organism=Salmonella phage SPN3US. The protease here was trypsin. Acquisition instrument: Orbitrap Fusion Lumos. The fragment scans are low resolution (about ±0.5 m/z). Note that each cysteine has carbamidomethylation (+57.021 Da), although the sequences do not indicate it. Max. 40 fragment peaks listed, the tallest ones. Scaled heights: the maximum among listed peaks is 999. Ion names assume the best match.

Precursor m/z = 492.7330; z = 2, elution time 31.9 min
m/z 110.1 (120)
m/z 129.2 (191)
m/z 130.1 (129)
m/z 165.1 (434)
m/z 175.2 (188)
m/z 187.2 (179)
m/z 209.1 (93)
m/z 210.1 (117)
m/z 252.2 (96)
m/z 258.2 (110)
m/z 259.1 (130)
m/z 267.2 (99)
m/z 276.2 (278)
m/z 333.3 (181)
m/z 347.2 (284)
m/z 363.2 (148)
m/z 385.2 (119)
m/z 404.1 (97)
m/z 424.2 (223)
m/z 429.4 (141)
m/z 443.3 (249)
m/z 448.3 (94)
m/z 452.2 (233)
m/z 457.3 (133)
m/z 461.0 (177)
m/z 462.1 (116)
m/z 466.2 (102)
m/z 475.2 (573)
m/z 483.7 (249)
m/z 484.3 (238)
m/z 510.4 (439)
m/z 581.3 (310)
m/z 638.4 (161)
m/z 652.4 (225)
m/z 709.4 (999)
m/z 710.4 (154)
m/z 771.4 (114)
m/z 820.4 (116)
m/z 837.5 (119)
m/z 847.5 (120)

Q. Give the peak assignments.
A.
mz,ion
175.2,y1
258.2,b2-H2O or y2-H2O
259.1,b2-NH3
276.2,b2 or y2
333.3,b3
347.2,y3
404.1,b4
457.3,b5-H2O
475.2,b5
483.7,parent-H2O++
510.4,y4
581.3,y5
638.4,b6
652.4,y6
709.4,y7 or b7
820.4,y8-NH3
837.5,y8

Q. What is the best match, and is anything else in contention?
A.
* M(ox)QGAAYATR - very strong